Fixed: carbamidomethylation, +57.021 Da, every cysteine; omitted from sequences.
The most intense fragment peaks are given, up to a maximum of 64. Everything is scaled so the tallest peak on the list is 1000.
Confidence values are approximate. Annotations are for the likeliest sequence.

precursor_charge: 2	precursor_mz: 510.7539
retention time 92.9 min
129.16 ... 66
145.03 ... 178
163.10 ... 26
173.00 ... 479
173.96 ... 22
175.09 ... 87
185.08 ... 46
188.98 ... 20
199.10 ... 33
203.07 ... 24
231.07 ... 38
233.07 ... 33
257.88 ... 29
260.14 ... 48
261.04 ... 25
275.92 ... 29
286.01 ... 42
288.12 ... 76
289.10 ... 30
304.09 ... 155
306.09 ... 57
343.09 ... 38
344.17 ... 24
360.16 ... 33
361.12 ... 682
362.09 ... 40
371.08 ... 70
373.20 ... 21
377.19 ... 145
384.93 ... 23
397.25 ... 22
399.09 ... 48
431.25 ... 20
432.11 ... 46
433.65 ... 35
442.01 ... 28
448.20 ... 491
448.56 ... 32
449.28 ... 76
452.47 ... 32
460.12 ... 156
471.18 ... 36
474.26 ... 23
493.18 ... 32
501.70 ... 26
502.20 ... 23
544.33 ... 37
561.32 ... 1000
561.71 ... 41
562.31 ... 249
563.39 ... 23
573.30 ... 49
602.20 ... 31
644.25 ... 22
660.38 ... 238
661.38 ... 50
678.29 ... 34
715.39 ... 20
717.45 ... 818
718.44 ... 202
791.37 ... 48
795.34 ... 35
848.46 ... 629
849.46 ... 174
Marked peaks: 175.09 [y1] | 306.09 [y2] | 377.19 [y3] | 448.20 [y4] | 561.32 [y5] | 660.38 [y6] | 717.45 [y7] | 848.46 [y8] | 173.00 [b1] | 304.09 [b2] | 361.12 [b3] | 460.12 [b4] | 573.30 [b5] | 644.25 [b6] | 715.39 [b7] | 288.12 [y2-H2O] | 360.16 [y3-NH3] | 431.25 [y4-NH3] | 544.33 [y5-NH3] | 286.01 [b2-H2O] | 343.09 [b3-H2O] | 145.03 [a1] | 362.09 [b3 isotope] | 661.38 [y6 isotope] | 718.44 [y7 isotope] | 849.46 [y8 isotope]
Shortlist:
#1 (carb)-EMGVIAAMR - 0.90
Mods: carbamylation on the N-terminus | Formula: C41H73N13O13S2 | Error: +3.9 ppm | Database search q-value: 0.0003 | Species: Homo sapiens | Stretches of unproven order: none

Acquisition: The biological source of the sample is Homo sapiens. Proteins were cut into peptides with trypsin. Setup: Orbitrap Fusion Lumos, HCD. The fragment scans are low resolution (about ±0.5 m/z).